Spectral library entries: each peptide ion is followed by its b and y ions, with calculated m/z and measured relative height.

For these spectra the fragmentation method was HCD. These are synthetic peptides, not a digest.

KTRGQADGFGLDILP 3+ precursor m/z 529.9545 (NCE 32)
116.071 66 y1
229.155 6 y2
481.246 5 b9++
509.757 9 b10++
566.299 12 b11++
623.812 100 b12++
642.368 1 b6
680.354 21 b13++
736.896 3 b14++
757.395 6 b7
814.417 2 b8
961.485 2 b9
1018.506 1 b10
1246.617 4 b12

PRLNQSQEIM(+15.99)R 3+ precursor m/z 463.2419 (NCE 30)
175.119 31 y1
218.123 5 y3++
241.148 23 b4++
254.161 29 b2
305.177 44 b5++
322.154 30 y2
346.673 2 y5++
348.693 32 b6++
367.245 9 b3
412.722 5 b7++
435.238 54 y3
477.244 6 b8++
481.288 72 b4
564.281 100 y4
609.347 56 b5
645.833 2 y10++
692.340 51 y5
696.379 26 b6
779.372 24 y6
824.437 9 b7
953.480 6 b8

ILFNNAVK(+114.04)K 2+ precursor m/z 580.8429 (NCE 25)
147.113 10 y1
227.175 48 b2
374.244 6 b3
389.251 15 y2
467.759 53 y7++
488.319 10 y3
524.301 24 y8++
559.356 12 y4
602.330 2 b5
673.399 21 y5
772.435 3 b7
787.442 37 y6
934.510 100 y7
1014.573 7 b8
1047.595 12 y8

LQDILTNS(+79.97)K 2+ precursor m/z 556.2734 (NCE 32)
147.113 39 y1
242.150 86 b2
314.111 5 y2
357.177 76 b3
428.154 14 y3
470.261 11 b4
529.202 47 y4
642.286 48 y5
755.370 31 y6
870.397 100 y7

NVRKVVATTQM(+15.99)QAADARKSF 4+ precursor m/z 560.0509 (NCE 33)
166.086 82 y1
214.119 9 b2
253.118 13 y2
299.195 26 b5++
304.679 61 y5++
348.729 18 b6++
362.193 7 y6++
366.552 6 b10+++
381.213 7 y3
384.248 6 b7++
397.711 24 y7++
415.564 29 b11+++
433.230 14 y8++
434.772 7 b8++
458.250 5 b12+++
481.929 4 b13+++
485.296 14 b9++
497.259 5 y9++
498.315 27 b4
537.314 6 y4
549.325 54 b10++
570.777 25 y10++
597.383 31 b5
608.352 79 y5
622.843 24 b11++
634.806 17 y11++
685.330 31 y12++
686.872 15 b12++
696.452 18 b6
723.378 73 y6
735.854 24 y13++
767.489 19 b7
771.372 33 y14++
794.416 100 y7
820.907 6 y15++
865.453 59 y8
993.511 19 y9
1097.643 4 b10
1140.547 7 y10